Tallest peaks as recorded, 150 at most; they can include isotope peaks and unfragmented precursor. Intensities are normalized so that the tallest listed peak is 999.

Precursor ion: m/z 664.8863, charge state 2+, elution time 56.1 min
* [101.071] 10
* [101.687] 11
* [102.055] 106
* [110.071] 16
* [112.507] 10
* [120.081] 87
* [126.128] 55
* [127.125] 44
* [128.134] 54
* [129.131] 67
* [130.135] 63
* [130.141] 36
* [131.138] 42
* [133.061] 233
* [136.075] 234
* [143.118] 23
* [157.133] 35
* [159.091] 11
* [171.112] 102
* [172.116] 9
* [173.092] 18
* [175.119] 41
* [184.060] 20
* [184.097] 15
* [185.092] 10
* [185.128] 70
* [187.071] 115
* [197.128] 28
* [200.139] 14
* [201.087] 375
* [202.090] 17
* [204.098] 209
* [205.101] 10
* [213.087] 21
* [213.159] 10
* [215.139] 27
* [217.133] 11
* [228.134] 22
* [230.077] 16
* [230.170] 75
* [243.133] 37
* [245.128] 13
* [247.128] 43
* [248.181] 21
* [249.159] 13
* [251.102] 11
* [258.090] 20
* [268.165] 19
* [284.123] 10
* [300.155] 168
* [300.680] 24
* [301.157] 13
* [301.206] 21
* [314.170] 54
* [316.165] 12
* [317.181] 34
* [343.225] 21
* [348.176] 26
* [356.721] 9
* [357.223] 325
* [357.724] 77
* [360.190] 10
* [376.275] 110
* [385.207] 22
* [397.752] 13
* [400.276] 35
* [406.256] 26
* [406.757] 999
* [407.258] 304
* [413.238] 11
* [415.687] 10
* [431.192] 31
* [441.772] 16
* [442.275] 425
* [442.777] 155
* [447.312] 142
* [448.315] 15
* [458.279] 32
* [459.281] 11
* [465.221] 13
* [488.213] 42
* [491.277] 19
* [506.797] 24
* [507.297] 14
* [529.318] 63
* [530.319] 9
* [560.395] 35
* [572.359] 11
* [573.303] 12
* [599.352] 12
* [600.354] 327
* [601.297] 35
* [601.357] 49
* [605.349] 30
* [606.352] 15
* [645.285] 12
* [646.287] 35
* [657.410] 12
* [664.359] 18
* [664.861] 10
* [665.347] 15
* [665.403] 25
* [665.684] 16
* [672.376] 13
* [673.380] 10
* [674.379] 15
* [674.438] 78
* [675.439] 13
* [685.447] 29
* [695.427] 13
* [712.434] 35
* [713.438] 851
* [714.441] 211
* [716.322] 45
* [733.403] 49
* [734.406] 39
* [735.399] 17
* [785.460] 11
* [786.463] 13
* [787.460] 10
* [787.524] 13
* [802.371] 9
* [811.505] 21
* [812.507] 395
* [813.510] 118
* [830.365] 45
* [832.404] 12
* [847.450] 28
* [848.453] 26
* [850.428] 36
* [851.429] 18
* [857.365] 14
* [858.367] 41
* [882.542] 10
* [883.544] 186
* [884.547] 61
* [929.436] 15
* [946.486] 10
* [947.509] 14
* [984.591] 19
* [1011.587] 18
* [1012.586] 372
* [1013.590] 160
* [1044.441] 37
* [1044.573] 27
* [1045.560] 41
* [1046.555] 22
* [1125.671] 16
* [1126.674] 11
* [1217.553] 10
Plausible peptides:
* [TMT6plex]-AVEAIVAELAN | high
Mods: a TMT 6/10/11-plex tag on the N-terminus
Formula: C56[13C]4H102N13[15N]O19
Monoisotopic mass: 1327.7550 Da
Share of listed intensity explained: 44%
Bonds covered: 10 of 10
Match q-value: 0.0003
From protein: Chaperonin GroEL (groL, A0A6P1ZMB9)
Position in protein: 122-132
Neutral mass: 1327.758 Da
Cleavage: one end was not made by the enzyme
Residues the ladder does not order: none
Peak identities:
ion	m/z
E immonium	102.055
reporter	126.128
reporter	127.125
reporter	128.134
reporter	129.131
reporter	130.135
reporter	130.141
reporter	131.138
y1	133.061
y2-NH3	187.071
y2	204.098
y2 13C	205.101
cleaved tag	230.170
y3-NH3	300.155
y3-NH3 13C	301.157
b1	301.206
int(EAI)	314.170
y3	317.181
int(AELA)	385.207
b2	400.276
int(VEAI)	413.238
b3	529.318
b3 13C	530.319
a4	572.359
b4	600.354
b4 13C	601.357
a5	685.447
b5-H2O	695.427
b5	713.438
b5 13C	714.441
b6	812.507
b6 13C	813.510
b7	883.544
b7 13C	884.547
a8	984.591
b8	1012.586
b8 13C	1013.590
b9	1125.671
b9 13C	1126.674

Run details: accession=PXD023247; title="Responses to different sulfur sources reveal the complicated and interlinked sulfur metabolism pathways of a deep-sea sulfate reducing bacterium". Sample from Oceanidesulfovibrio marinus. The digesting enzyme was trypsin. Acquisition details: instrument Q Exactive Plus, fragmentation HCD.